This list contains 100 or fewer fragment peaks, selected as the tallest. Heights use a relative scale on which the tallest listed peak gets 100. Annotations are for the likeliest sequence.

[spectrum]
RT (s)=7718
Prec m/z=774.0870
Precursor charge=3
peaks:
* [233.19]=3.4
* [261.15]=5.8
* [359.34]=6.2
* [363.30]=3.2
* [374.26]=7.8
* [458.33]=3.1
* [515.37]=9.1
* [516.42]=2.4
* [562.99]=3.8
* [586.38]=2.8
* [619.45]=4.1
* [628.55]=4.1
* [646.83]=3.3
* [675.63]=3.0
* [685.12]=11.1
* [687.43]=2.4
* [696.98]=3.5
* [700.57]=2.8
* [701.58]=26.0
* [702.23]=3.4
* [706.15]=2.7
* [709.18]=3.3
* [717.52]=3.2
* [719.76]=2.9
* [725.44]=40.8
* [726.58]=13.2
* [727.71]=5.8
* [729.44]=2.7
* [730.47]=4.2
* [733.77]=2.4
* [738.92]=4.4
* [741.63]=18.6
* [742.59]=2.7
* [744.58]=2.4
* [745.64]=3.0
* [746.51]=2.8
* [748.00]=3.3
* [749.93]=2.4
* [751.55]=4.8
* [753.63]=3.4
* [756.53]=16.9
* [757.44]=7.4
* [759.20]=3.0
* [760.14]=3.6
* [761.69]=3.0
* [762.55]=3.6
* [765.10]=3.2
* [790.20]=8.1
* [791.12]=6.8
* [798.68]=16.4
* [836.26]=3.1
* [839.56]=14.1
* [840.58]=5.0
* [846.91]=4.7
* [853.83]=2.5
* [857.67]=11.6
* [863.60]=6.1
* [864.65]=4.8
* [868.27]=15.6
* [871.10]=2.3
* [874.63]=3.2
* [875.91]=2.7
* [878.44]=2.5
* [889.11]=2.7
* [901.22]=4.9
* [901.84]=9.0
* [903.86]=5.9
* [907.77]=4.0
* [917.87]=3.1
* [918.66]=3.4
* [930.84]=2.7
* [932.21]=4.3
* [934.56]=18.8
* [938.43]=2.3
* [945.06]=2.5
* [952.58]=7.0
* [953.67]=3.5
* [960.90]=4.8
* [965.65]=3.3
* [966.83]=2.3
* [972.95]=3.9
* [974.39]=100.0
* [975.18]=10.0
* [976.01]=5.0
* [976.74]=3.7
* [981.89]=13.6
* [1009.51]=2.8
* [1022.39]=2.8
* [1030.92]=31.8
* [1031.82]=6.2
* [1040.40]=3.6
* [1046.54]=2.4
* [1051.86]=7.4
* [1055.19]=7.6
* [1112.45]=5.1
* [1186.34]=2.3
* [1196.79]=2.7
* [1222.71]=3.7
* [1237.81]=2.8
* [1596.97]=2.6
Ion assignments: y3 +PSR 359.34, y4 +V 458.33, y5 +G 515.37, y6 +L 628.55, y7 +P 725.44, y8 +N 839.56, y9 +L 952.58, y11 +IM 1196.79, y16++ 868.27, y18++ +PD 974.39, y19++ +L 1030.92, b2 +PY 261.15, b3 +L 374.26, b5 +PD 586.38, b9 1009.51, b10++ +D 562.99, b11 +I 1237.81, b11++ 619.45, b12++ +M 685.12, b13++ +L 741.63, b14++ +N 798.68, b17++ +PLG 932.21, b18++ +V 981.89, y9-H2O 934.56, b8-H2O 878.44, a2 233.19, y5 isotope 516.42, y7 isotope 726.58, y8 isotope 840.58, y9 isotope 953.67
First choice: PYLPDGRPIDIMLNPLGVPSR - 0.99
Modifications: none
Elemental formula: C105H170N28O29S
Precursor mass error: -0.8 ppm
Intensity explained: 54%
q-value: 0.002
Protein: DNA-directed RNA polymerase subunit beta (rpoB, A6QEJ4)
Organism: Staphylococcus aureus
Observed mass: 2319.239 Da
Stretches of unproven order: P1-Y2, P4-D5, G6-I9, P19-R21

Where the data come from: Sample organism: Staphylococcus aureus subsp. aureus str. Newman. The sample: strain: Newman; material: cells; medium: chemically defined medium without methionine; treatment: methionine addition after methionine deprivation; dose: 10 mM methionine; time: 240 min after methionine addition; method: Orbitrap Elite, label-free. The sample was digested using trypsin. Dissociation method: CID. MS2 resolution: low (0.5 m/z tolerance).